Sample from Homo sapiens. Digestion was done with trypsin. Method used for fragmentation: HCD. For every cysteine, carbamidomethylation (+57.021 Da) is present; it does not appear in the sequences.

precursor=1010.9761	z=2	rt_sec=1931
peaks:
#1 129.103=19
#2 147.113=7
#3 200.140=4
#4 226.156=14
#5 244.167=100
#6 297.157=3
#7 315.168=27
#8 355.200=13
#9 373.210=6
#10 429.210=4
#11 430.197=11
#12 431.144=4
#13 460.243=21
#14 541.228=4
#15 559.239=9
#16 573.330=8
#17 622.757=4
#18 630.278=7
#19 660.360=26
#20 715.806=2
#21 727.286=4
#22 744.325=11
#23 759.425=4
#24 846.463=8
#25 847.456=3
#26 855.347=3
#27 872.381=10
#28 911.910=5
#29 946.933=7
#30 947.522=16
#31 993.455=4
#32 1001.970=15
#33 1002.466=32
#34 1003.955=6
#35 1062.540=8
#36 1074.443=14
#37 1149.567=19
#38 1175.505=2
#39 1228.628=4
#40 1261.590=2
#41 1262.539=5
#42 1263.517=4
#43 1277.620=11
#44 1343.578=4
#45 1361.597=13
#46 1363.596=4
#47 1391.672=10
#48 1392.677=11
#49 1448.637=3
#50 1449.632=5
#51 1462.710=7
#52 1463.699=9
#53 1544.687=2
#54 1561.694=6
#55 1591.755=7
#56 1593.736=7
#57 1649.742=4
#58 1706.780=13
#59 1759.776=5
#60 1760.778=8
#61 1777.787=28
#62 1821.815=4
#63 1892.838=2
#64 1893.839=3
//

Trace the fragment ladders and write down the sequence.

A precursor at m/z 1010.9761 with charge 2+ means a neutral mass of 2019.938 Da.

The y series goes from the C-terminus, and its starting value is water plus a proton (19.018):
y1 147.113: +128.095 = K
y2 244.167: +97.054 = P
y3 373.210: +129.043 = E
y4 460.243: +87.033 = S
y5 573.330: +113.087 = L/I
y6 660.360: +87.030 = S
y7 759.425: +99.065 = V
y8 846.463: +87.038 = S
y9 947.522: +101.059 = T
y10 1062.540: +115.018 = D
y11 1149.567: +87.027 = S
y12 1277.620: +128.053 = Q
y13 1391.672: +114.052 = N
y14 1462.710: +71.038 = A
y15 1591.755: +129.045 = E
y16 1706.780: +115.025 = D
y17 1821.815: +115.035 = maybe D
y18 1892.838: +71.023 = A
From the last y ion up to MH+: 128.11 = K

The b series goes from the N-terminus, and its starting value is a proton (1.007):
b2 200.140: +199.133 = a gap (could be A + K, in either order)
b3 315.168: +115.028 = maybe D
b4 430.197: +115.029 = D
b5 559.239: +129.042 = E
b6 630.278: +71.039 = A
b7 744.325: +114.047 = N
b8 872.381: +128.056 = Q
b10 1074.443: +202.062 = a gap (could be A + M, or D + S, in either order)
b? 1361.597: +287.154 = a gap (could be M + R, in either order)
b? 1448.637: +87.040 = S
b? 1777.787: +329.150 = unidentified residues
The whole peptide (MH+ - H2O) lies 225.15 above the last b ion, matching a gap (could be K + P, in either order)

The steps fix KA[gap 115.028]DEANQSDTSVSLSEPK, where a mass stands for residues that they leave open. Each L may be isoleucine.

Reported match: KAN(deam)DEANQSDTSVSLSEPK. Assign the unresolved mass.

Gap 115.028 -> N(deam) (115.027)
Calculated mass 2019.923 Da; observed 2019.938 Da.

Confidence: 99%
Fragment annotation:
| m/z | ion |
|---|---|
| 244.167 | y2 |
| 1002.466 | p-NH3^2+ |
| 1777.787 | b17 |
| 315.168 | b3 |
| 660.360 | y6 |
| 460.243 | y4 |
| 129.103 | y1-H2O |
| 1149.567 | y11 |
| 947.522 | y9 |
| 1001.970 | p-H2O^2+ |
| 226.156 | y2-H2O |
| 1074.443 | b10 |
| 1706.780 | y16 |
| 1361.597 | b13 |
| 355.200 | y3-H2O |
| 430.197 | b4 |
| 1392.677 | y13 M+1 |
| 744.325 | b7 |
| 1277.620 | y12 |
| 872.381 | b8 |
| 1391.672 | y13 |
| 559.239 | b5 |
| 573.330 | y5 |
| 846.463 | y8 |
| 1062.540 | y10 |
| 1760.778 | b17-NH3 |
| 630.278 | b6 |
| 147.113 | y1 |
| 1591.755 | y15 |
| 1462.710 | y14 |
| 946.933 | y18^2+ |
| 1561.694 | b15 |
| 373.210 | y3 |
| 1759.776 | b17-H2O |
| 1449.632 | b14 M+1 |
| 727.286 | b7-NH3 |
| 200.140 | b2 |
| 1343.578 | b13-H2O |
| 1821.815 | y17 |
| 622.757 | b12-H2O^2+ |
| 759.425 | y7 |
| 431.144 | internal-AN(deam)DE |
| 541.228 | b5-H2O |
| 1893.839 | y18 M+1 |
| 297.157 | b3-H2O |
| 1448.637 | b14 |
| 855.347 | b8-NH3 |
| 715.806 | b14-H2O^2+ |
| 1892.838 | y18 |
| 1544.687 | b15-NH3 |